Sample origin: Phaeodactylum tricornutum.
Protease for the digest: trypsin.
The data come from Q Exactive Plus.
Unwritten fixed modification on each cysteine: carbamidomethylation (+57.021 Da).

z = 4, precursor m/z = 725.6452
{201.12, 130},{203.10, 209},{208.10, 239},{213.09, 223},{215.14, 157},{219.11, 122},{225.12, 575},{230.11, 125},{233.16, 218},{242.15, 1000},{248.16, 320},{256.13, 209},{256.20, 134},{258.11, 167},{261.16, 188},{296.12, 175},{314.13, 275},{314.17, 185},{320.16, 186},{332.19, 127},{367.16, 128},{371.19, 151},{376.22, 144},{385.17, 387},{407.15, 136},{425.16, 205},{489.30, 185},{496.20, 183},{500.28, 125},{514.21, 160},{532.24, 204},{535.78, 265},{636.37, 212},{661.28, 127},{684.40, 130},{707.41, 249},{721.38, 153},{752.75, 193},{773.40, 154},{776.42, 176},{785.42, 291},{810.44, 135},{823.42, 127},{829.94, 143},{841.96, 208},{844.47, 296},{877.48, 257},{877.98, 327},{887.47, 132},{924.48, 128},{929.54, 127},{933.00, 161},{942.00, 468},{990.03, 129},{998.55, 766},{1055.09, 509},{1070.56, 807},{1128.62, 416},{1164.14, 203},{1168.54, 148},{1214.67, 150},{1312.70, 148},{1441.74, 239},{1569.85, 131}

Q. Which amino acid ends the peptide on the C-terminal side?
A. That is lysine (K).

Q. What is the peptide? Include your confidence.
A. LQETTAFLLEALKENKPEHAFLQTK (99%)

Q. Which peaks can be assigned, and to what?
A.
y2+ 248.16
y3+ 376.22
y4+ 489.30
y5+ 636.37
y6+ 707.41
y7+ 844.47
y9+ 1070.56
y9++ 535.78
y11+ 1312.70
y12+ 1441.74
y12++ 721.38
y13+ 1569.85
y13++ 785.42
y14++ 841.96
y15++ 877.48
y16++ 942.00
y17++ 998.55
y18++ 1055.09
y19++ 1128.62
y19+++ 752.75
y20++ 1164.14
y20+++ 776.42
y21++ 1214.67
b2+ 242.15
b3+ 371.19
y16-H2O++ 933.00
y17-NH3++ 990.03
b2-NH3+ 225.12
int(TT) 203.10
int(AF) 219.11
int(QT) 230.11
int(FL-CO) 233.16
int(QE) 258.11
int(FL) 261.16
int(LEA) 314.17
int(TAF) 320.16
int(AFL) 332.19
int(KENK) 500.28
y15++ 13C 877.98

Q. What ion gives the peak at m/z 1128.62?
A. m/z: 1128.62 | Ion: y19++ | Description: the last 19 residues (FLLEALKENKPEHAFLQTK), charge 2+

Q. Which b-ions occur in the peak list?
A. b2 and b3.